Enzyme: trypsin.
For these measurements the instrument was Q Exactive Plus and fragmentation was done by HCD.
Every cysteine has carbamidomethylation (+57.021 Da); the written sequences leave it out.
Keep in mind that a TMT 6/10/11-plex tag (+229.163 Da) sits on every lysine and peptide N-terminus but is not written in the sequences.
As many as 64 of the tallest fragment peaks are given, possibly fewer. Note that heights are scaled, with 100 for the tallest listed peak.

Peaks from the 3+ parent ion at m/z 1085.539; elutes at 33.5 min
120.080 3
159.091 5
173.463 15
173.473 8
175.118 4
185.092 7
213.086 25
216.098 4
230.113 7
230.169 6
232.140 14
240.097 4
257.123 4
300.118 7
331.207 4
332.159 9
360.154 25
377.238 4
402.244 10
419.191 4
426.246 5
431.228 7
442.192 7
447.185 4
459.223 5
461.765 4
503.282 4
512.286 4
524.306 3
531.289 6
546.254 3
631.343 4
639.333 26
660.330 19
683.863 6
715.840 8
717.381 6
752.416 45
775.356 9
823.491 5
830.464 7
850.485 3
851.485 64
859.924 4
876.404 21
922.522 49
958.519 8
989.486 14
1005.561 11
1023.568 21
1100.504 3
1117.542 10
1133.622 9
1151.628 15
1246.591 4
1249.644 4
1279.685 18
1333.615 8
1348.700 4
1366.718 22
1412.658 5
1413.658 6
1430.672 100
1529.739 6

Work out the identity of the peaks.
120.080	F immonium
175.118	y1
185.092	int SP
213.086	int PD
216.098	int QS
230.113	int TQ
230.169	tag ion
232.140	y2
257.123	int QQ
300.118	int SPD
331.207	y3
360.154	int PDF
377.238	b1
402.244	y4
431.228	int FVPS
442.192	int PSEQ
447.185	int SPDF
459.223	int PDFV
524.306	b2
531.289	y5
639.333	b3
660.330	y6
715.840	y13++
752.416	b4
775.356	y7
823.491	a5
851.485	b5
876.404	y8
922.522	b6
989.486	y9
1005.561	b7-H2O
1023.568	b7
1117.542	y10
1133.622	b8-H2O
1151.628	b8
1246.591	y11
1279.685	b9
1333.615	y12
1348.700	b10-H2O
1366.718	b10
1412.658	y13-H2O
1413.658	y13-H2O iso1
1430.672	y13
1529.739	y14

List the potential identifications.
FFDLVATQQSPDFVPSEQLTDEEAVGR, 0.99

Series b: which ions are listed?
b1, b2, b3, b4, b5, b6, b7, b8, b9 and b10.

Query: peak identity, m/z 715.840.
The peak at m/z 715.840 belongs to y13++, i.e. the last 13 residues (PSEQLTDEEAVGR), charge 2+.